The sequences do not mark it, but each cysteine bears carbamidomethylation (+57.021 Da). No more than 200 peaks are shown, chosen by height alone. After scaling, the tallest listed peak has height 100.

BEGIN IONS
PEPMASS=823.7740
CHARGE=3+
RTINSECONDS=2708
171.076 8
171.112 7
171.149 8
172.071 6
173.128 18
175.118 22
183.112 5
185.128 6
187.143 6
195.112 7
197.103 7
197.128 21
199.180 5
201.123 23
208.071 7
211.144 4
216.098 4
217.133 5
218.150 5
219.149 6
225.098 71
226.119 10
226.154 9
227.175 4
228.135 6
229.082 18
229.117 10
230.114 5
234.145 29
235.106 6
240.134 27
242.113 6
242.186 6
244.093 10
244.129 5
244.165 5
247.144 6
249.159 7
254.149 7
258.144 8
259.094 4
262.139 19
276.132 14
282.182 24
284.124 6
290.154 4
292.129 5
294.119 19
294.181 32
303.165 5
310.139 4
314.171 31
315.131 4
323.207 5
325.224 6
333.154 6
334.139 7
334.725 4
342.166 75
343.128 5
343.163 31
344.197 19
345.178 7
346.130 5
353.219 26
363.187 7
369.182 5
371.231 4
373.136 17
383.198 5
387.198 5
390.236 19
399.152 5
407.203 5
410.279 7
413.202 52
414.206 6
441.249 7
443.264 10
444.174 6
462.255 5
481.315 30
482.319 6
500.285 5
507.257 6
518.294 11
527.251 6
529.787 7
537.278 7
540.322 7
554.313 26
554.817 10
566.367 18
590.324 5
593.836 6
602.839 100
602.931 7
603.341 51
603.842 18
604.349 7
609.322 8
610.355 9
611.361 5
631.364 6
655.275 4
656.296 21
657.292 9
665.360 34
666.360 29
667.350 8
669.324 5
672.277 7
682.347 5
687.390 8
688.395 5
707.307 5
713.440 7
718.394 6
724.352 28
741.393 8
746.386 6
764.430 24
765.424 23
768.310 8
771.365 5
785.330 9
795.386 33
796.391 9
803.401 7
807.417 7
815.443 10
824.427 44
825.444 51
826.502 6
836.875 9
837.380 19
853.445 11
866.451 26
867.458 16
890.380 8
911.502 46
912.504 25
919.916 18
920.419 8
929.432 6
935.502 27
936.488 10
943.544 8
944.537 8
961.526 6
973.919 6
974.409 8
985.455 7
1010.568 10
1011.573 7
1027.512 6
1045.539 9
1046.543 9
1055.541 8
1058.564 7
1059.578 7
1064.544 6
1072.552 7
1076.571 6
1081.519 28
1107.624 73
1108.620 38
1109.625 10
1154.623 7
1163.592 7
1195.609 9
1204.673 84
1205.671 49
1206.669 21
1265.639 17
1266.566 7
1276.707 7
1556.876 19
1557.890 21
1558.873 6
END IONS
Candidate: [Acetyl]-ADLANEEKPAIAPPVFVFQKDK
Match probability: 99%
Modifications: acetylation on the N-terminus
Molecular formula: C114H177N27O34
Share of listed intensity explained: 55%
Protein's organism: Homo sapiens
Measured neutral mass: 2468.300 Da
Stretches of unproven order: A1-D2, P9-A10, I11-A12, D21-K22
Peak labels: y2 = 262.14, y3 = 390.24, y4 = 518.29, y5 = 665.36, y6 = 764.43, y7 = 911.50, y8 = 1010.57, y9 = 1107.62, y9²⁺ = 554.31, y10 = 1204.67, y10²⁺ = 602.84, y14 = 1556.88, b2 = 229.08, b3 = 342.17, b4 = 413.20, b5 = 527.25, b6 = 656.30, b7 = 785.33, b10 = 1081.52, b12 = 1265.64, b16²⁺ = 853.45, y2-H2O = 244.13, y4-H2O = 500.29, y10-H2O²⁺ = 593.84, b7-NH3 = 768.31, a3 = 314.17, internal-LA = 185.13, internal-PP = 195.11, internal-PV = 197.13, internal-DL-CO = 201.12, internal-NE-CO = 216.10, internal-VF-CO = 219.15, internal-KP = 226.15, internal-DL = 229.12, internal-EK-H2O = 240.13, internal-NE = 244.09, internal-VF = 247.14, internal-EK = 258.14, internal-EE = 259.09, internal-FQ = 276.13, internal-PAI = 282.18, internal-PPV = 294.18, internal-ANE = 315.13, internal-PVF = 344.20, internal-PAIA = 353.22, internal-NEE = 373.14, internal-KPAI = 410.28, internal-PPVF = 441.25, internal-PVFV = 443.26, internal-ANEE = 444.17, internal-PPVFV = 540.32, internal-PPVFVF = 687.39, internal-PVFVFQ = 718.39, b4 iso1 = 414.21, y9²⁺ iso1 = 554.82, y10²⁺ iso1 = 603.34, y10²⁺ iso2 = 603.84, y10²⁺ iso3 = 604.35, y5 iso1 = 666.36, internal-PPVFVF iso1 = 688.40, y7 iso1 = 912.50, y8 iso1 = 1011.57, y9 iso1 = 1108.62, y9 iso2 = 1109.63, y10 iso1 = 1205.67, y10 iso2 = 1206.67, y14 iso1 = 1557.89

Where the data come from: Source species: Homo sapiens. Sample details: material: lung tissue; clinical group: lung squamous cell carcinoma tumor; method: label-free LC-MS/MS, Q Exactive, basic reversed-phase fractionation; fraction: bRPLC fraction 02. Digest: trypsin. Fragmentation technique: HCD.